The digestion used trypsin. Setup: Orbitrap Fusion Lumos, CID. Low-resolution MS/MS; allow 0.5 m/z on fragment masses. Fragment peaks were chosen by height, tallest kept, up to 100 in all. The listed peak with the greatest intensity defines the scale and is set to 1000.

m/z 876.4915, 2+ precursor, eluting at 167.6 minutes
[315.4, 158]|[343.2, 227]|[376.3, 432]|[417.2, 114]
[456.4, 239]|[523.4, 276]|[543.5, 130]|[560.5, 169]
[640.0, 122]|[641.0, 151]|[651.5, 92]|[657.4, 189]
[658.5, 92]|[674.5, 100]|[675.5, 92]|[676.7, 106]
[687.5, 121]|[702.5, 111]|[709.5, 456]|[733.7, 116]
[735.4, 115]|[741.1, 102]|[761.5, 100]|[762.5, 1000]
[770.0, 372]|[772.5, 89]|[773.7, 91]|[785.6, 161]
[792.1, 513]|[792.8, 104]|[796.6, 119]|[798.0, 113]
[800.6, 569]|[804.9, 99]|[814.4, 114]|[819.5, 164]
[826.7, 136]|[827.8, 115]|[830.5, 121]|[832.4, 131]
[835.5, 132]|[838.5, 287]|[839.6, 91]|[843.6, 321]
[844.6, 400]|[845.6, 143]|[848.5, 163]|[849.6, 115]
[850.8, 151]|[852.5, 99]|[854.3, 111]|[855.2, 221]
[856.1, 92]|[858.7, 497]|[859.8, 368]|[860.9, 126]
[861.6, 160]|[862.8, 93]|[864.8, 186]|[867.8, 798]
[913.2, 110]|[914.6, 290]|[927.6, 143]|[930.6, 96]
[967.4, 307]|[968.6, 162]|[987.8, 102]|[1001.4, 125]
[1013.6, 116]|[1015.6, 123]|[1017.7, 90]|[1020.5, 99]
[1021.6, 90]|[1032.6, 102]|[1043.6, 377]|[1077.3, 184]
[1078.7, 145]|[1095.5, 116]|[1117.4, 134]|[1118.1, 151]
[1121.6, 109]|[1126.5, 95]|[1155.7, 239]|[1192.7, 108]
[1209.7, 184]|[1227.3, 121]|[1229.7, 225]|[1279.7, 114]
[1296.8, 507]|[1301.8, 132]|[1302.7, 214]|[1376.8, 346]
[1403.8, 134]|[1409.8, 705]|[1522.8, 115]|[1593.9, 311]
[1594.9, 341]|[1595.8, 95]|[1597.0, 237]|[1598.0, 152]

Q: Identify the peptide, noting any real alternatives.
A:
1. (+229.16)-ILSNQEEWFK(+229.16) | 99%

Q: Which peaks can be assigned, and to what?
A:
| m/z | ion |
|---|---|
| 867.8 | precursor-H2O^2 |
| 1409.8 | y(9) |
| 1296.8 | y(8) |
| 709.5 | y(3) |
| 376.3 | y(1) |
| 1043.6 | b(7) |
| 1376.8 | b(9) |
| 967.4 | y(5) |
| 914.6 | b(6) |
| 838.5 | y(4) |
| 523.4 | y(2) |
| 456.4 | b(2) |
| 343.2 | b(1) |
| 1229.7 | b(8) |
| 657.4 | b(4) |
| 1209.7 | y(7) |
| 968.6 | y(5) M+1 |
| 785.6 | b(5) |
| 315.4 | a(1) |
| 543.5 | b(3) |
| 1095.5 | y(6) |
| 1279.7 | y(8)-NH3 |
| 658.5 | b(4) M+1 |
| 839.6 | y(4) M+1 |